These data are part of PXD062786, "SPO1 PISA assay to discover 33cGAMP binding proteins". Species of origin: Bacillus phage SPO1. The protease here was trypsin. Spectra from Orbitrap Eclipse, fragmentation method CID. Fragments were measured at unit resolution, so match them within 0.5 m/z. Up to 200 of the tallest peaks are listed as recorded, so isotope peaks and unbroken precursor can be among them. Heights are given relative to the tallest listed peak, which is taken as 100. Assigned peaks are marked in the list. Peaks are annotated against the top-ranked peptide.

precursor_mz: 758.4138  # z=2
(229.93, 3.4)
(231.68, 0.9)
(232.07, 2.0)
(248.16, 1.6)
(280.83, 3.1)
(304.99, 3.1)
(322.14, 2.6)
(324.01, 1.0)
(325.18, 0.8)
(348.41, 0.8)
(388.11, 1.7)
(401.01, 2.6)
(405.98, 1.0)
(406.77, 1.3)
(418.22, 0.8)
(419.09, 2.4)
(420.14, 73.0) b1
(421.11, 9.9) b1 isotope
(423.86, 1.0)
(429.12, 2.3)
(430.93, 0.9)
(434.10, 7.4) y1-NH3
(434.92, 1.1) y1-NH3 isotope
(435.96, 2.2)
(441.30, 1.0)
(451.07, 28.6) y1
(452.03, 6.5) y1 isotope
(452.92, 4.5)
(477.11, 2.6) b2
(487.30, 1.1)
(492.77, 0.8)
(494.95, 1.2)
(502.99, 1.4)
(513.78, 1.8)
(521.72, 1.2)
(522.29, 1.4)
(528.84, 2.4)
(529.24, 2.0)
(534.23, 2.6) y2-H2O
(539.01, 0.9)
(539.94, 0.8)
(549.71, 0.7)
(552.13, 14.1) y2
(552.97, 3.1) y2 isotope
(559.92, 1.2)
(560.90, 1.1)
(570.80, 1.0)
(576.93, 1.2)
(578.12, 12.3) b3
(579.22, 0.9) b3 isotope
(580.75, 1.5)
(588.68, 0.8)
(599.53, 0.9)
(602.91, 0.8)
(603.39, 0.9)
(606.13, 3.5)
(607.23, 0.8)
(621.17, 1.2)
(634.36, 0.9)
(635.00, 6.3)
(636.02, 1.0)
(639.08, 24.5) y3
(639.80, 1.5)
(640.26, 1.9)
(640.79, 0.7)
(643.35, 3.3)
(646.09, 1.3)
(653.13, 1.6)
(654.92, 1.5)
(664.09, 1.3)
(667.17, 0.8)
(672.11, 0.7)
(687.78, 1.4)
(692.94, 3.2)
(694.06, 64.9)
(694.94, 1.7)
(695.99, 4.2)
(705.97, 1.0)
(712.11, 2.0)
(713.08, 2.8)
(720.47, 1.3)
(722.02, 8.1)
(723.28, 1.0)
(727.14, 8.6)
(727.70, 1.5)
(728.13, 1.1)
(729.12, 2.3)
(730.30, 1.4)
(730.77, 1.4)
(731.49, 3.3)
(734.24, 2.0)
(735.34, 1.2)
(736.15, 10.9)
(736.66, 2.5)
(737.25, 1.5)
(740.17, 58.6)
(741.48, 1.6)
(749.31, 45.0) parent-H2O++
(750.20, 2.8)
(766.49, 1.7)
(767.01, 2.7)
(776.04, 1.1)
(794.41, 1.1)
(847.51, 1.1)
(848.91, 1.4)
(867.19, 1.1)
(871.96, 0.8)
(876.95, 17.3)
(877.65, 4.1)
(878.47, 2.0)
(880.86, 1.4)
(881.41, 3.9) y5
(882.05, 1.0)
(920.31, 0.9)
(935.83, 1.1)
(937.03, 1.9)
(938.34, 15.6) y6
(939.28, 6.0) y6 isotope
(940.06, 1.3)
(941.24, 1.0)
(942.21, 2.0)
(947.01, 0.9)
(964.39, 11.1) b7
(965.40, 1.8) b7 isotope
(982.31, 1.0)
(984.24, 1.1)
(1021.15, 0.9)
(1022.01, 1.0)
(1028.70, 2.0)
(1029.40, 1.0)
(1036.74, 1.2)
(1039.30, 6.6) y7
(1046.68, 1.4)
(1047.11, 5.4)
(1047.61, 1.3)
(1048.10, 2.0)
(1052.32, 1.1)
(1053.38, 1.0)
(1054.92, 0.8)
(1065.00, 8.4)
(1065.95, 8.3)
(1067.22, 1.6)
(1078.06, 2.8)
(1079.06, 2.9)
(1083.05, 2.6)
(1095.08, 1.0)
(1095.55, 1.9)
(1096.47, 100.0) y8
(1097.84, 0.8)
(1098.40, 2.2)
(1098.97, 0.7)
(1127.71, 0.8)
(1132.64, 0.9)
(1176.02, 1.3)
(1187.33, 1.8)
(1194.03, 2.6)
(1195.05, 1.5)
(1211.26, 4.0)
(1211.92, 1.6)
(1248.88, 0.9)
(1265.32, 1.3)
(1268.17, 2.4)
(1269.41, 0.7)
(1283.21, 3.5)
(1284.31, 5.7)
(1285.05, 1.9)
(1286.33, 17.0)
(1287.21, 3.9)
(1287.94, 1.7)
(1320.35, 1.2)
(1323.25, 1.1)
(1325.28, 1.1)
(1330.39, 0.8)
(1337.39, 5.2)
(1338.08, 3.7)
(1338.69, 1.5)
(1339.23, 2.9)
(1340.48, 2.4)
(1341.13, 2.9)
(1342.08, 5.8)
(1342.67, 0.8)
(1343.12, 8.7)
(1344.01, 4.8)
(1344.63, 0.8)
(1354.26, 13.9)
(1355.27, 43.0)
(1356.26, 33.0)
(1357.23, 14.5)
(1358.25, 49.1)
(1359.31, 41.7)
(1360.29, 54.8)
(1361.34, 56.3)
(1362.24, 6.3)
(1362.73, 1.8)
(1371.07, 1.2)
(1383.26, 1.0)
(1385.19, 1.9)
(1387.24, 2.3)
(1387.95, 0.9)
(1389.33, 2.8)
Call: [TMTpro]-DGTGNQSTK[TMTpro]
Confidence: secure, 99%
Modifications: a TMTpro tag on the N-terminus and a TMTpro tag on K9
Elemental formula: C50[13C]14H108N14[15N]4O23
Monoisotopic mass: 1514.8186 Da
Matched intensity: 32%
Order not shown by the fragments: N5-Q6